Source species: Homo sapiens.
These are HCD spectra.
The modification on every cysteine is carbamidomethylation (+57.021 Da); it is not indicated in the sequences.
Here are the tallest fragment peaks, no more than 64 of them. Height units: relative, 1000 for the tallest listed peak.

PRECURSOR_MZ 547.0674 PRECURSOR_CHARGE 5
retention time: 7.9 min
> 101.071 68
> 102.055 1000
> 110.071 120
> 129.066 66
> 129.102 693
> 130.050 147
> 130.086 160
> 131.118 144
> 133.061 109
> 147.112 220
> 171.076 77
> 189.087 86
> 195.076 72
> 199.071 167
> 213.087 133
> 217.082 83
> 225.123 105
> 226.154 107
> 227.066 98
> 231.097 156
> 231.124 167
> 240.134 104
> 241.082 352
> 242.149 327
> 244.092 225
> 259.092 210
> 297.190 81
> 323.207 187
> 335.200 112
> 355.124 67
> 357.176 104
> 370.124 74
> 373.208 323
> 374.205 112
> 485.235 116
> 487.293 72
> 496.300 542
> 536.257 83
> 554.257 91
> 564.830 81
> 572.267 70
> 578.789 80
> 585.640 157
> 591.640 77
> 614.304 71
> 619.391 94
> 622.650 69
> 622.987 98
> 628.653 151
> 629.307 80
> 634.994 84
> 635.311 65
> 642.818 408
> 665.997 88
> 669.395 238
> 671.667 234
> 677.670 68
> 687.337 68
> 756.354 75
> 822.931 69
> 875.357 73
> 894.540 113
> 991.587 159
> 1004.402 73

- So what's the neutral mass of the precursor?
  2730.301 Da, from (m/z − 1.00728) × 5.

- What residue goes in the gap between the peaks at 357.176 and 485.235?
  Difference 128.059, in line with glutamine (Q) (residue mass 128.059).

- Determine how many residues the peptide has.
  The peptide is 23 residues long.

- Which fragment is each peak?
  y1 +K = 147.112 | y3 +PE = 373.208 | y6 +PAK = 669.395 | y6(2+) = 335.200 | y8 +PK = 894.540 | y9 +P = 991.587 | y9(2+) = 496.300 | y10(2+) +H = 564.830 | y15(3+) = 591.640 | y17(3+) +EE = 677.670 | b2 +IQ = 242.149 | b3 +D = 357.176 | b4 +Q = 485.235 | b5 +S = 572.267 | y1-H2O = 129.102 | y1-NH3 = 130.086 | y9-H2O(2+) = 487.293 | b2-NH3 = 225.123 | b5-H2O = 554.257 | internal KPA = 297.190 | internal PPK = 323.207 | internal PPKPAK = 619.391 | Q immonium = 101.071 | E immonium = 102.055 | H immonium = 110.071

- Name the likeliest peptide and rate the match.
  1. IQDQSEEEEEEEKHPPKPAKPEK (99%)

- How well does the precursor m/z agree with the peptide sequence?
  By calculation the m/z is 547.0670, which means an error of +0.8 ppm.

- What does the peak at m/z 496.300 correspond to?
  m/z 496.300 is labelled y9(2+), which refers to the last 9 residues (PPKPAKPEK), charge 2+.

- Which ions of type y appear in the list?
  y1, y3, y6, y8, y9, y10, y15 and y17.

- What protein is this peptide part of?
  ATP-binding cassette sub-family F member 1 (ABCF1, Q8NE71), residues 136 to 158.